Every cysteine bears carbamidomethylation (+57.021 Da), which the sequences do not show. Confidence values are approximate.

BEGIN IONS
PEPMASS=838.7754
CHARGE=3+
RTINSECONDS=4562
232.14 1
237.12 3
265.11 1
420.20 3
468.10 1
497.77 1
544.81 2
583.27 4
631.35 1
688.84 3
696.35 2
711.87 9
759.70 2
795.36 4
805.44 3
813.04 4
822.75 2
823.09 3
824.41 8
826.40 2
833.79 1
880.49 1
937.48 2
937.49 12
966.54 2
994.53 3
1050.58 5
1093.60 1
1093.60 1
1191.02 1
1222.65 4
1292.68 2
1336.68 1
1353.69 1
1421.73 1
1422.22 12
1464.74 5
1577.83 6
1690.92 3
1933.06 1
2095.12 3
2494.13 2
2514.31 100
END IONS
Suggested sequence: LVRPDVAENVENQLIQLYGMGR
ID confidence: 0.99
PTMs: none; Chemical formula: C109H180N32O34S; Intensity explained: 73%; Bond coverage: 12 of 21; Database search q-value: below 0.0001
Peaks accounted for: 2514.31 = precursor | 937.49 = y8 | 824.41 = y7 | 1577.83 = b14 | 1464.74 = b13 | 1050.58 = y9 | 583.27 = y5 | 1222.65 = b11 | 994.53 = b9 | 2095.12 = b18 | 420.20 = y4 | 1690.92 = b15 | 696.35 = y6 | 1292.68 = y11 | 966.54 = b17 2+ | 1093.60 = b10 | 1421.73 = y12 | 880.49 = b8 | 497.77 = b9 2+ | 232.14 = y2 | 1336.68 = b12

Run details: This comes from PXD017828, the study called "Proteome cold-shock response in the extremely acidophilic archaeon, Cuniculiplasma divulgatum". The specimen is from Cuniculiplasma divulgatum. Experimental condition: strain: S5 (JCM 30642T); material: cells; medium: modified DSMZ medium 88. enzyme=trypsin.